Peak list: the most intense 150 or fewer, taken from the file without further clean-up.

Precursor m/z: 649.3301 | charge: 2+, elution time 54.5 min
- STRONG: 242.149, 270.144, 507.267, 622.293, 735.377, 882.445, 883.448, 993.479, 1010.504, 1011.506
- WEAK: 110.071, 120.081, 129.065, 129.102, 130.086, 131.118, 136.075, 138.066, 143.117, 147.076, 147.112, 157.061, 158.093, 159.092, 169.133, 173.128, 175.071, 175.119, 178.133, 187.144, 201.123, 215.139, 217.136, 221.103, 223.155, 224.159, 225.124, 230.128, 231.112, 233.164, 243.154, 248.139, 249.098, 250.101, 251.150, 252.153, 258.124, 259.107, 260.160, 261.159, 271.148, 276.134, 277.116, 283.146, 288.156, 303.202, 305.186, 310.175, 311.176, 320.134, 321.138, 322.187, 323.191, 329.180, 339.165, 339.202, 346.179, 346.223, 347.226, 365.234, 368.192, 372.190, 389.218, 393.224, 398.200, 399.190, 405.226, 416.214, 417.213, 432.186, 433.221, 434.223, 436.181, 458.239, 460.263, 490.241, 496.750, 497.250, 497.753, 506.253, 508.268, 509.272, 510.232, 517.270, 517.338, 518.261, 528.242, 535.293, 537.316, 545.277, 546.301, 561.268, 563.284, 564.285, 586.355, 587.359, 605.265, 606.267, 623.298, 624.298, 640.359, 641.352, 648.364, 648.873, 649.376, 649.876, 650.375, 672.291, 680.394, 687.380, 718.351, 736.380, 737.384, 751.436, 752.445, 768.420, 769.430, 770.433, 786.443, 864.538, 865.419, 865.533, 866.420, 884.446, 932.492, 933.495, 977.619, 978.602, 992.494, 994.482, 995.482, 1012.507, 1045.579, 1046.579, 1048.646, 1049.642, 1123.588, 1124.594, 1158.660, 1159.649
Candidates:
* SSIQFLDNAFR (99%)
Mods: none; Chemical formula: C58H88N16O18; Calculated mass: 1296.6463 Da; Mass error: -0.5 ppm; Backbone bonds with an ion: 9 of 10; Observed mass: 1296.646 Da; Order not fixed by the main ion series: none
Matched peaks: 120.081 [imm. F], 147.076 [a2+], 157.061 [b2-H2O+], 158.093 [y1-NH3+], 173.128 [SI-CO internal], 175.071 [b2+], 175.119 [y1+], 201.123 [SI internal], 233.164 [FL-CO internal], 242.149 [IQ internal], 243.154 [IQ internal iso1], 248.139 [QF-CO internal], 260.160 [a3+], 261.159 [FL internal], 270.144 [b3-H2O+], 271.148 [b3-H2O+ iso1], 276.134 [QF internal], 288.156 [b3+], 322.187 [y2+], 323.191 [y2+ iso1], 329.180 [SIQ internal], 368.192 [y6++], 389.218 [IQF internal], 393.224 [y3+], 398.200 [b4-H2O+], 399.190 [b4-NH3+], 416.214 [b4+], 417.213 [b4+ iso1], 490.241 [y4-NH3+], 496.750 [y8-H2O++], 497.250 [y8-H2O++ iso1], 497.753 [y8-H2O++ iso2], 507.267 [y4+], 508.268 [y4+ iso1], 509.272 [y4+ iso2], 563.284 [b5+], 564.285 [b5+ iso1], 605.265 [y5-NH3+], 606.267 [y5-NH3+ iso1], 622.293 [y5+], 623.298 [y5+ iso1], 624.298 [y5+ iso2], 718.351 [y6-NH3+], 735.377 [y6+], 736.380 [y6+ iso1], 737.384 [y6+ iso2], 865.419 [y7-NH3+], 866.420 [y7-NH3+ iso1], 882.445 [y7+], 883.448 [y7+ iso1], 884.446 [y7+ iso2], 992.494 [y8-H2O+], 993.479 [y8-NH3+], 994.482 [y8-NH3+ iso1], 995.482 [y8-NH3+ iso2], 1010.504 [y8+], 1011.506 [y8+ iso1], 1012.507 [y8+ iso2], 1123.588 [y9+], 1124.594 [y9+ iso1]

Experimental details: Sample organism: Homo sapiens. Frag. method: HCD.